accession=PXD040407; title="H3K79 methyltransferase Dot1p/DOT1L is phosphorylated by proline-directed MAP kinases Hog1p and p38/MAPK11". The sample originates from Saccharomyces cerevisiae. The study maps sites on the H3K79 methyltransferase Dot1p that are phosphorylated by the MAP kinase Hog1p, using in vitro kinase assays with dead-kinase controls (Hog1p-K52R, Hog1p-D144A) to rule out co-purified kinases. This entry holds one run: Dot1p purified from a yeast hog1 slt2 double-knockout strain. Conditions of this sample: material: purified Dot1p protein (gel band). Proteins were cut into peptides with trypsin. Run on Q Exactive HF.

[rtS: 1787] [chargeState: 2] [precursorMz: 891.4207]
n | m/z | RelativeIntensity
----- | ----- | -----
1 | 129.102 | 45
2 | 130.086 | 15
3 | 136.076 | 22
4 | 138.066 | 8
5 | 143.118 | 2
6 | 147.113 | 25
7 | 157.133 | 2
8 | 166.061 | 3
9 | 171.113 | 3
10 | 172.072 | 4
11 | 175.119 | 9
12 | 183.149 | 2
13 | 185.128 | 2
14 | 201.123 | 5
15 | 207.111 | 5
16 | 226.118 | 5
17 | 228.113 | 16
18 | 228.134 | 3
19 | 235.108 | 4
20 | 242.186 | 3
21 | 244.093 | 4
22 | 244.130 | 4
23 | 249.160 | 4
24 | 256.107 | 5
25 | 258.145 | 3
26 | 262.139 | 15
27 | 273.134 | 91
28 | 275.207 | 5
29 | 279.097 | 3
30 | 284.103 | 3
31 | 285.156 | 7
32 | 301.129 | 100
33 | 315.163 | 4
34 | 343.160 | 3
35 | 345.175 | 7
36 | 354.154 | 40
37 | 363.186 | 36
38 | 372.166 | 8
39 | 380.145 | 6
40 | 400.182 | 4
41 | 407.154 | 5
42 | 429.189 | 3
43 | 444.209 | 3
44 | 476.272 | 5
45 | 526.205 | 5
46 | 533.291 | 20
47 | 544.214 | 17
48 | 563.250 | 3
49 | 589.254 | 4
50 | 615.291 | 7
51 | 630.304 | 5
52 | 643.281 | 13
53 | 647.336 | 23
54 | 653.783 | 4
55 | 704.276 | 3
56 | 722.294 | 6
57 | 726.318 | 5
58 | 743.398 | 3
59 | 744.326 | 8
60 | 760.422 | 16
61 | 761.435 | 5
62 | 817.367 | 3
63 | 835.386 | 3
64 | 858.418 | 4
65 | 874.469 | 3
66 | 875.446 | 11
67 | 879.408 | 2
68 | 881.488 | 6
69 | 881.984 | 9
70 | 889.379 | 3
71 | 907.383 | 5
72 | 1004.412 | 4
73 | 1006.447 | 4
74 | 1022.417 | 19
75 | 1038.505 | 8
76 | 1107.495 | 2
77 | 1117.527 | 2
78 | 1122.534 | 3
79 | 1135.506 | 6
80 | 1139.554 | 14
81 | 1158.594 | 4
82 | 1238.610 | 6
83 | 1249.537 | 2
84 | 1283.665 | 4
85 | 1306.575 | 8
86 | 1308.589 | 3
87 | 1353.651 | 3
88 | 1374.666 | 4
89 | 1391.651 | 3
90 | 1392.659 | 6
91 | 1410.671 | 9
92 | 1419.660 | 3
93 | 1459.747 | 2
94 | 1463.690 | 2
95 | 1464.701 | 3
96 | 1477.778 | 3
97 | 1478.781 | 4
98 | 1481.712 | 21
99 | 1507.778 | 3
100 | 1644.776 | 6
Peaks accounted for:
| m/z | ion |
|---|---|
| 147.11 | y1 +K |
| 262.14 | y2 +D |
| 363.19 | y3 +T |
| 476.27 | y4 +I |
| 533.29 | y5 +G |
| 647.34 | y6 +N |
| 760.42 | y7 +I |
| 875.45 | y8 +D |
| 1038.51 | y9 +Y |
| 1139.55 | y10 +T |
| 1238.61 | y11 +V |
| 1353.65 | y12 +D |
| 1410.67 | y13 +G |
| 1481.71 | y14 +A |
| 1644.78 | y15 +Y |
| 301.13 | b2 +HY |
| 372.17 | b3 +A |
| 429.19 | b4 +G |
| 544.21 | b5 +D |
| 643.28 | b6 +V |
| 744.33 | b7 +T |
| 907.38 | b8 +Y |
| 1022.42 | b9 +D |
| 1135.51 | b10 +I |
| 1249.54 | b11 +N |
| 1306.58 | b12 +G |
| 653.78 | b12++ |
| 1419.66 | b13 +I |
| 129.10 | y1-H2O |
| 130.09 | y1-NH3 |
| 244.13 | y2-H2O |
| 345.18 | y3-H2O |
| 630.30 | y6-NH3 |
| 743.40 | y7-NH3 |
| 858.42 | y8-NH3 |
| 1122.53 | y10-NH3 |
| 1392.66 | y13-H2O |
| 1463.69 | y14-H2O |
| 1464.70 | y14-NH3 |
| 354.15 | b3-H2O |
| 526.21 | b5-H2O |
| 726.32 | b7-H2O |
| 889.38 | b8-H2O |
| 1004.41 | b9-H2O |
| 273.13 | a2 |
| 615.29 | a6 |
| 1391.65 | a13 |
| 143.12 | internal GI-CO |
| 171.11 | internal GI |
| 172.07 | internal NG |
| 201.12 | internal VT |
| 207.11 | internal YA-CO |
| 228.13 | internal IN |
| 235.11 | internal YA |
| 244.09 | internal AGD |
| 279.10 | internal YD |
| 285.16 | internal ING |
| 343.16 | internal DIN |
| 380.15 | internal TYD |
| 400.18 | internal DING |
| 407.15 | internal YAGD |
| 136.08 | immonium Y |
Candidate peptides: {"HYAGDVTYDINGITDK": 0.99}
Modifications: none
Chemical formula: C78H116N20O28
Theoretical neutral mass: 1780.8268 Da
Error: +0.0 ppm
Share of listed intensity explained: 82%
Bonds covered: 15 of 15
From protein: Myosin-3 (MYO3, P36006)
Taxon: Saccharomyces cerevisiae
Measured neutral mass: 1780.827 Da
Order not shown by the fragments: none